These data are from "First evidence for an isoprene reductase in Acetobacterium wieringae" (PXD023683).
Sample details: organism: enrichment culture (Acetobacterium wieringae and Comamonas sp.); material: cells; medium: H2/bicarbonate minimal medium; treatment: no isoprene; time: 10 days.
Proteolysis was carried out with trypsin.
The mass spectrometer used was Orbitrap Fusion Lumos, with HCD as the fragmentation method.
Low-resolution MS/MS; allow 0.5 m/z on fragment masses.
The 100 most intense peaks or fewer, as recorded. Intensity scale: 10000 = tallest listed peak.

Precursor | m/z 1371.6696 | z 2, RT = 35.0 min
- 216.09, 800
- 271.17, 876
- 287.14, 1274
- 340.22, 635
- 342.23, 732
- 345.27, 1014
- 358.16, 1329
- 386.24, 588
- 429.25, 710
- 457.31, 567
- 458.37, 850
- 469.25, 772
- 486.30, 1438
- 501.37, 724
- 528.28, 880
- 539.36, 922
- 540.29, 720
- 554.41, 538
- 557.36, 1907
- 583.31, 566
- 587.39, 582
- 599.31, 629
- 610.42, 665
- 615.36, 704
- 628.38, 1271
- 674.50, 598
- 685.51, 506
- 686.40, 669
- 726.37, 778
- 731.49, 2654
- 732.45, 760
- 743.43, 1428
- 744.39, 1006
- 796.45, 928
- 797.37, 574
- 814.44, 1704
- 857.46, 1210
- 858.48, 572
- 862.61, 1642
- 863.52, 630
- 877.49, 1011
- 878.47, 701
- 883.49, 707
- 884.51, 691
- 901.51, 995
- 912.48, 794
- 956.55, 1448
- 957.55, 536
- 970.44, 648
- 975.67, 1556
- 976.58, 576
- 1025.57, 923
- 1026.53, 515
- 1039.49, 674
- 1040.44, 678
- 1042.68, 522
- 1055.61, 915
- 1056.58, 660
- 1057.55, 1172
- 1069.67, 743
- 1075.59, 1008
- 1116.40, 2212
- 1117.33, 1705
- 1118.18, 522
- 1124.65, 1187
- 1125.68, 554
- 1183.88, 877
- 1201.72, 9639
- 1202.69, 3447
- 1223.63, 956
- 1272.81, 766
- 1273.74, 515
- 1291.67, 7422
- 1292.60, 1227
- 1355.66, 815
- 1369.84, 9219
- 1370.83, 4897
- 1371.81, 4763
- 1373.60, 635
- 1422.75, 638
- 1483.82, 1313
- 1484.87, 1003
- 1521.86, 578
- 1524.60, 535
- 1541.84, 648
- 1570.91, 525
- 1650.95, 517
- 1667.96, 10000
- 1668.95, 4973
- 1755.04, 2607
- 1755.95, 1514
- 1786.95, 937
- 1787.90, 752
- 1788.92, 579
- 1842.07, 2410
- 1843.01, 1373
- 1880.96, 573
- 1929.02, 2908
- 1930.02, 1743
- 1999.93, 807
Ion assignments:
| m/z | ion |
|---|---|
| 345.27 | y3 +VVK |
| 458.37 | y4 +I |
| 587.39 | y5 +E |
| 674.50 | y6 +S |
| 731.49 | y7 +G |
| 862.61 | y8 +M |
| 975.67 | y9 +L |
| 1201.72 | y11 +PE |
| 1272.81 | y12 +A |
| 1483.82 | y14 +NP |
| 1667.96 | y16 +P[Oxidation]A |
| 1755.04 | y17 +S |
| 1842.07 | y18 +S |
| 1929.02 | y19 +S |
| 216.09 | b2 +SQ |
| 287.14 | b3 +A |
| 358.16 | b4 +A |
| 486.30 | b5 +Q |
| 557.36 | b6 +A |
| 628.38 | b7 +A |
| 743.43 | b8 +D |
| 814.44 | b9 +A |
| 901.51 | b10 +S |
| 1075.59 | b12 +SS |
| 1541.84 | b17 |
| 1880.96 | b20 +PEL |
| 1650.95 | y16-NH3 |
| 340.22 | b4-H2O |
| 469.25 | b5-NH3 |
| 539.36 | b6-H2O |
| 610.42 | b7-H2O |
| 726.37 | b8-NH3 |
| 796.45 | b9-H2O |
| 883.49 | b10-H2O |
| 970.44 | b11-H2O |
| 1057.55 | b12-H2O |
| 1355.66 | b15-H2O |
| 732.45 | y7 isotope |
| 863.52 | y8 isotope |
| 976.58 | y9 isotope |
| 1202.69 | y11 isotope |
| 1273.74 | y12 isotope |
| 1484.87 | y14 isotope |
| 1668.95 | y16 isotope |
| 1755.95 | y17 isotope |
| 1843.01 | y18 isotope |
| 1930.02 | y19 isotope |
Suggested sequence: SQAAQAADASSSP[Oxidation]ANPAPELMGSEIVVK
Probability: 95%
Also possible: SQAAQAADASSSPANP[Oxidation]APELMGSEIVVK, probability 5%
Elemental formula: C114H188N32O44S; Matched intensity: 55%; Bonds covered: 21 of 27; Measured neutral mass: 2741.325 Da; Stretches of unproven order: S1-Q2, P13-A14, N15-P16, P18-E19, V26-K28